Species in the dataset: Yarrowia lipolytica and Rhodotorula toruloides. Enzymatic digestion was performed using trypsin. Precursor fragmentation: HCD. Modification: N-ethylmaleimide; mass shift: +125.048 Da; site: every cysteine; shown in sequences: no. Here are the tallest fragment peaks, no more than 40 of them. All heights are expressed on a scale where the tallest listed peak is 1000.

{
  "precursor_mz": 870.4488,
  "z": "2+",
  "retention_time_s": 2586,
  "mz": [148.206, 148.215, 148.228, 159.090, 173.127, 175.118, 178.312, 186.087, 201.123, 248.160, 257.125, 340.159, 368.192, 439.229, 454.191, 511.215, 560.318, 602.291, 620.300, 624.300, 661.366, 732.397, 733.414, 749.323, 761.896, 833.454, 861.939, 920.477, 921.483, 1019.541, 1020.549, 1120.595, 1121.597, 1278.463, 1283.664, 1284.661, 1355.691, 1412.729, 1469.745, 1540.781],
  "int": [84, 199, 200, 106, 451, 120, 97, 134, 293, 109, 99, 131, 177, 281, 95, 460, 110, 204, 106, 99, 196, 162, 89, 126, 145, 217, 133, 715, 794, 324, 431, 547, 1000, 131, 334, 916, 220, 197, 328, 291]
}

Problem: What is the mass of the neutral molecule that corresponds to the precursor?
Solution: 1738.883 Da, which is the difference m/z − 1.00728 multiplied by 2.

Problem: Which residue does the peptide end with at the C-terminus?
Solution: Arginine, R.

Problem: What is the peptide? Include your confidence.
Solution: TVAGGAYTVSTATANTVR - confident, 99%

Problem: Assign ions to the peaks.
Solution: 921.483 [y(9) isotope]; 920.477 [y(9)]; 1120.595 [y(11)]; 173.127 [a(2)]; 1283.664 [y(12)]; 1019.541 [y(10)]; 201.123 [b(2)]; 439.229 [b(6)-H2O]; 833.454 [y(8)]; 602.291 [b(7)-H2O]; 661.366 [y(6)]; 368.192 [b(5)-H2O]; 732.397 [y(7)]; 186.087 [internal AN]; 861.939 [prec-NH3++]; 175.118 [y(1)]; 560.318 [y(5)]; 620.300 [b(7)]; 257.125 [internal AGGA]

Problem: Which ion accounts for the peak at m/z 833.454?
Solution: For m/z 833.454, the assignment is y(8): the last 8 residues (TATANTVR), charge 1+.

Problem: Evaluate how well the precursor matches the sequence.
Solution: The m/z should be 870.4498 in theory, so the error is -1.1 ppm.

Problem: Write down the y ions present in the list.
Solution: y1, y5, y6, y7, y8, y9, y10, y11 and y12.

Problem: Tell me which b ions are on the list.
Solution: b2 and b7.